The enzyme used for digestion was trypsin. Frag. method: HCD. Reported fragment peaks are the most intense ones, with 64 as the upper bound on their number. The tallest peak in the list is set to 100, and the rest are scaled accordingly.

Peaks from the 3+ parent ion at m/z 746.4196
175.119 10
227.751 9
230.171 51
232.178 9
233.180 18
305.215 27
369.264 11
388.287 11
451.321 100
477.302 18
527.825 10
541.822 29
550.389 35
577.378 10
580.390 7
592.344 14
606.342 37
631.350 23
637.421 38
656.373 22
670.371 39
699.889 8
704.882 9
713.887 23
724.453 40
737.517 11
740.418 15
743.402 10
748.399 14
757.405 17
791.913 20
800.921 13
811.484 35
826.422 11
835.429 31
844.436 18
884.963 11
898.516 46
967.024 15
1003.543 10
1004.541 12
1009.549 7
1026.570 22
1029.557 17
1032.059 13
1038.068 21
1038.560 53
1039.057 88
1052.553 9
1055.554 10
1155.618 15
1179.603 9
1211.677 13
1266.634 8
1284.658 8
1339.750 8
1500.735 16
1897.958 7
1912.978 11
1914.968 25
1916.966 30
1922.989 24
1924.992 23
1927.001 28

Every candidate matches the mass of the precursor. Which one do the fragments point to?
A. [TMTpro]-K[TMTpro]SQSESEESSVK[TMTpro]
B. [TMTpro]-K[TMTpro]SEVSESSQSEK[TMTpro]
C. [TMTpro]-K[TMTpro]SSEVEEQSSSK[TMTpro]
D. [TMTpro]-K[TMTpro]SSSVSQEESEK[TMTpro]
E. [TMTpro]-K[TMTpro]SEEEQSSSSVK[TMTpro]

E, [TMTpro]-K[TMTpro]SEEEQSSSSVK[TMTpro].

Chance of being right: 99%
Fragment annotation: 305.22 intact tag, 369.26 b1++, 451.32 y1, 477.30 b3++, 541.82 b4++, 550.39 y2, 606.34 b5++, 637.42 y3, 670.37 b6++, 704.88 b7-H2O++, 713.89 b7++, 724.45 y4, 737.52 b1, 740.42 p-H2O+++, 748.40 b8-H2O++, 757.41 b8++, 791.91 b9-H2O++, 800.92 b9++, 811.48 y5, 835.43 b10-H2O++, 844.44 b10++, 884.96 b11-H2O++, 898.52 y6, 1009.55 y7-NH3, 1026.57 y7, 1155.62 y8, 1211.68 b5, 1284.66 y9, 1500.74 y11